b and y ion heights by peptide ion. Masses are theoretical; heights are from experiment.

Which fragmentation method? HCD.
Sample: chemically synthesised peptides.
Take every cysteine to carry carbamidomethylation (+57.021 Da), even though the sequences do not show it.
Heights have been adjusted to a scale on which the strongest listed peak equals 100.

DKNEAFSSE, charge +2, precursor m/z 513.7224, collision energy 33
148.060	100	y1
235.092	90	y2
244.129	13	b2
279.630	4	b5(2+)
322.124	17	y3
353.164	2	b6(2+)
358.172	4	b3
396.680	3	b7(2+)
469.193	6	y4
487.215	10	b4
558.252	18	b5
705.320	11	b6
792.352	7	b7
879.384	3	b8

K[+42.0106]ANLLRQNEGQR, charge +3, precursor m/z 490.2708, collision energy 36
175.119	12	y1
242.150	10	b2
356.193	7	b3
360.199	13	y3
444.226	7	y7(2+)
469.277	2	b4
489.242	4	y4
500.768	16	y8(2+)
557.310	19	y9(2+)
603.284	6	y5
614.331	89	y10(2+)
649.850	100	y11(2+)
731.343	9	y6

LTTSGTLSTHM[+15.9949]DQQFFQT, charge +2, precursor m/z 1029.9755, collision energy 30
215.139	94	b2
248.124	100	y2
316.187	31	b3
395.193	27	y3
460.240	13	b5
542.261	17	y4
561.288	17	b6
695.319	15	b13(2+)
759.349	85	b14(2+)
798.378	26	y6
832.883	72	b15(2+)
1146.546	25	b11
1261.573	25	b12
1389.631	23	b13
1517.690	45	b14
1664.758	27	b15

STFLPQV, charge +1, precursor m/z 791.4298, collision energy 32
189.087	2	b2
246.145	8	y2
336.155	16	b3
343.198	100	y3
449.239	4	b4
456.282	4	y4

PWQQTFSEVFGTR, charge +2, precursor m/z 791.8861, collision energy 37
175.119	83	y1
276.167	3	y2
284.139	100	b2
333.188	20	y3
412.198	34	b3
480.257	28	y4
540.257	5	b4
579.325	32	y5
641.304	9	b5
708.367	15	y6
743.360	4	y12(2+)
795.400	39	y7
942.468	40	y8
1043.516	46	y9
1171.574	49	y10
1299.633	43	y11
1485.712	8	y12

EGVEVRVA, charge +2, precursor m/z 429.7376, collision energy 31
187.071	21	b2
189.123	5	y2
286.140	3	b3
345.224	37	y3
385.214	8	b7(2+)
444.293	74	y4
573.336	100	y5
670.352	3	b6
672.404	14	y6
729.425	13	y7

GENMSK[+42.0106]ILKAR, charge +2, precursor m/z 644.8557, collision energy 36
175.119	64	y1
187.071	29	b2
246.156	22	y2
301.114	35	b3
374.251	21	y3
429.282	7	y7(2+)
487.335	43	y4
494.802	8	y8(2+)
551.824	13	y9(2+)
600.419	46	y5
689.292	3	b6
770.525	37	y6
857.557	100	y7
988.597	27	y8
1102.640	15	y9

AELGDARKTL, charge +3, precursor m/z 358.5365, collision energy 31
132.102	12	y1
201.087	29	b2
233.150	8	y2
294.695	24	y5(2+)
352.208	6	y6(2+)
361.245	4	y3
380.719	34	y7(2+)
437.261	14	y8(2+)
517.346	6	y4
588.383	76	y5
703.410	22	y6
760.431	100	y7
873.515	2	y8